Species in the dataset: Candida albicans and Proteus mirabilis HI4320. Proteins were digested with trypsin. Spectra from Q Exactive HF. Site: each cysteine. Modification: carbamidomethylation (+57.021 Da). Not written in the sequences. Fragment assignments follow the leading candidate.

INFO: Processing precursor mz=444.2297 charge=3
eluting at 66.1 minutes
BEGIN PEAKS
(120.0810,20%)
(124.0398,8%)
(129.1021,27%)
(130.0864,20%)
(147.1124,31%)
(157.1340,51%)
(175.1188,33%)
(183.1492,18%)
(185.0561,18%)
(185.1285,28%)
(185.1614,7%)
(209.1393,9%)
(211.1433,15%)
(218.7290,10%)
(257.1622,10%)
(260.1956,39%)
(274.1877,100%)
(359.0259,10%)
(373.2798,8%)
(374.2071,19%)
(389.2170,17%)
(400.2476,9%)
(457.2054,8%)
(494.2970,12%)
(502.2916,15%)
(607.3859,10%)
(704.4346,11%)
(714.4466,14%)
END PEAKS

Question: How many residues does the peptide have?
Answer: 11 residues in total.

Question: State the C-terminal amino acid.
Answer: Arginine, symbol R.

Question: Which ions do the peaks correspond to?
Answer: 175.1188 y_1, 257.1622 y_2-NH3, 274.1877 y_2, 389.2170 y_3, 502.2916 y_4, 714.4466 y_6

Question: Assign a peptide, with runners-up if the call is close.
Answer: {"DNSYHVILDVR": "99%"}

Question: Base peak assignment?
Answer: m/z 274.1877 is identified as y_2, representing the last 2 residues (VR), charge 1+.

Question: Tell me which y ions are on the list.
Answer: y1, y2, y3, y4 and y6.

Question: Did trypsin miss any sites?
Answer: Zero.

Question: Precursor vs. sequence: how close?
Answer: Calculated m/z: 444.2298; error: -0.3 ppm.